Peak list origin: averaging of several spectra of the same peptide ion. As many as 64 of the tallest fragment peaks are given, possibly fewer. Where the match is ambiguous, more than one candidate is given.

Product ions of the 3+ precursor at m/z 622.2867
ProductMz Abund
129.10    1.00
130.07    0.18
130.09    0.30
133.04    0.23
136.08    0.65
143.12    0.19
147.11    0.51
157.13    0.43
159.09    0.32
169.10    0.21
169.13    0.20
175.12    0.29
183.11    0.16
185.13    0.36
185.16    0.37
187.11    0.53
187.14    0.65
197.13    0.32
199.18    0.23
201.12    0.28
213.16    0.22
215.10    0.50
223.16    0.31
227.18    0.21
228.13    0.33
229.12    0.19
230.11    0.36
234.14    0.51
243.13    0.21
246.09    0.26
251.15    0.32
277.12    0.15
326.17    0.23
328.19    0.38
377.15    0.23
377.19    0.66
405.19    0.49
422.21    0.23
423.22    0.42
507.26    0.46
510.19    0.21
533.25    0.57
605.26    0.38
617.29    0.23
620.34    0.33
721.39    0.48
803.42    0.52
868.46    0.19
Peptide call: EITQYC[Carbamidomethyl]DSFTIC[Carbamidomethyl]LSK (99%)
PTMs: carbamidomethylation on C6 and carbamidomethylation on C12
Theoretical neutral mass: 1863.8383 Da
Share of listed intensity explained: 31%
Bonds covered: 7 of 14
Order taken from the database: E1-I2, T3-S8, C12-L13
Marked peaks: 129.10 -> y1-H2O, 136.08 -> immonium Y, 147.11 -> y1, 234.14 -> y2, 721.39 -> y6, 507.26 -> y4, 620.34 -> y5, 130.09 -> y1-NH3, 326.17 -> b3-H2O, 133.04 -> immonium C(cam), 617.29 -> b5-H2O, 243.13 -> b2, 868.46 -> y7

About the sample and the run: organism=Escherichia coli. The experiment used HCD for fragmentation.